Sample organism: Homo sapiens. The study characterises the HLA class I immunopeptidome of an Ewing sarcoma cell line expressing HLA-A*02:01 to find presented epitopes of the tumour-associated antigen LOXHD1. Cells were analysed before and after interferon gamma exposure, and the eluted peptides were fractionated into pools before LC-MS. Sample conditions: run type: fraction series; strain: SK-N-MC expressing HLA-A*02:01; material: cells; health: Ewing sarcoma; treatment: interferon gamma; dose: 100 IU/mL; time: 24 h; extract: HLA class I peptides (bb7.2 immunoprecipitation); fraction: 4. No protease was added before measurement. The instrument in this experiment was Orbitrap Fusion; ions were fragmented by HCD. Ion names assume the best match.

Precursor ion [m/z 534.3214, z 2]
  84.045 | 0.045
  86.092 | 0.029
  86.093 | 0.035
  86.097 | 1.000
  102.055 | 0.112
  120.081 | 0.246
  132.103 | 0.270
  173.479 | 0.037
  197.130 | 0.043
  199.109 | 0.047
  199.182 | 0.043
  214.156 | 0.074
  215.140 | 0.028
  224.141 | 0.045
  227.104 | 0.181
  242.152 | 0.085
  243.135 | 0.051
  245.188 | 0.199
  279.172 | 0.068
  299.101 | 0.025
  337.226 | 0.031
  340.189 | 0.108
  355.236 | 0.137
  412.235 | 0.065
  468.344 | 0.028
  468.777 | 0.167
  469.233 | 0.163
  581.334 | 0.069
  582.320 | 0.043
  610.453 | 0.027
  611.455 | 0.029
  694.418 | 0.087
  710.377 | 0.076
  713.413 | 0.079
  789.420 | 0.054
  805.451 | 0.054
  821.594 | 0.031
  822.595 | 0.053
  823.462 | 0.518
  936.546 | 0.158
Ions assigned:
86.097  imm L/I
823.462  b7
132.103  y1
245.188  y2
227.104  int. PE
469.233  int. PELE
936.546  b8
355.236  b3
102.055  imm E
340.189  int. IPE
694.418  b6
242.152  b2
713.413  y6
214.156  a2
581.334  b5
805.451  b7-H2O
243.135  int. EL
199.109  int. PE-CO
224.141  b2-H2O
84.045  imm E-H2O
582.320  int. PELEL
337.226  b3-H2O
215.140  int. EL-CO
Sequence: QLIPELELL
Posterior probability: 99%
Elemental formula: C50H86N10O15 | Calculated monoisotopic mass: 1066.6274 Da | Share of listed intensity explained: 77% | Bonds covered: 6 of 8 | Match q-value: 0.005 | Protein match: Double-strand-break repair protein rad21 homolog (RAD21, O60216) | Neutral mass: 1066.628 Da | Residues the ladder does not order: Q1-L2, P4-E5